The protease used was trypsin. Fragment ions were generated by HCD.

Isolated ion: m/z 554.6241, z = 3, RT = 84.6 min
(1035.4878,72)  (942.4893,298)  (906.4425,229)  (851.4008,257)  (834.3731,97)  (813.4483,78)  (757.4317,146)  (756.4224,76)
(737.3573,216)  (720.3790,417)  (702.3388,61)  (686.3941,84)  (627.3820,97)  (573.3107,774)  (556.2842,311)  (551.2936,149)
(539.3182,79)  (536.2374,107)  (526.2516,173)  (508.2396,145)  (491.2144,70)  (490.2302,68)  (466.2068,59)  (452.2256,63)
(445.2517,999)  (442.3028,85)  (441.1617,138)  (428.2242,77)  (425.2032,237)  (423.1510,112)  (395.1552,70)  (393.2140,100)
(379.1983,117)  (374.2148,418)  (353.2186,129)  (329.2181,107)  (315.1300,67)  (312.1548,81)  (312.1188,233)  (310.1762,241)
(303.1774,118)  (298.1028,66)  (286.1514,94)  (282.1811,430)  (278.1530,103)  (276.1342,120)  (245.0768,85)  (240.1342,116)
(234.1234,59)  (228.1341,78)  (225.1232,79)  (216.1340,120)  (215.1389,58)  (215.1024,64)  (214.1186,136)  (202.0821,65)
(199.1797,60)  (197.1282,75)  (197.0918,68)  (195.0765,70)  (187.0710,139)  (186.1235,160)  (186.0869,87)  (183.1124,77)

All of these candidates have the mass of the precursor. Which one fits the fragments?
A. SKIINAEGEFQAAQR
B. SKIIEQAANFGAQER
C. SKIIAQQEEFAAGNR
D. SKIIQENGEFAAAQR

A, SKIINAEGEFQAAQR. Matched b and y ions per candidate: 14 for A, 3 for B, 3 for C and 7 for D.

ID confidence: almost certain
Identified fragments: y4 = 445.25, y5 = 573.31, y3 = 374.21, y6 = 720.38, y5-NH3 = 556.28, b9 = 942.49, y8 = 906.44, int EG = 187.07, int FQ = 276.13, b2 = 216.13, y2 = 303.18, b3 = 329.22, b6 = 627.38, y2-NH3 = 286.15, int NA = 186.09, b4 = 442.30, b5-NH3 = 539.32, b8 = 813.45, int IN = 228.13, y4-NH3 = 428.22, b7 = 756.42, y9 = 1035.49, int NAE = 315.13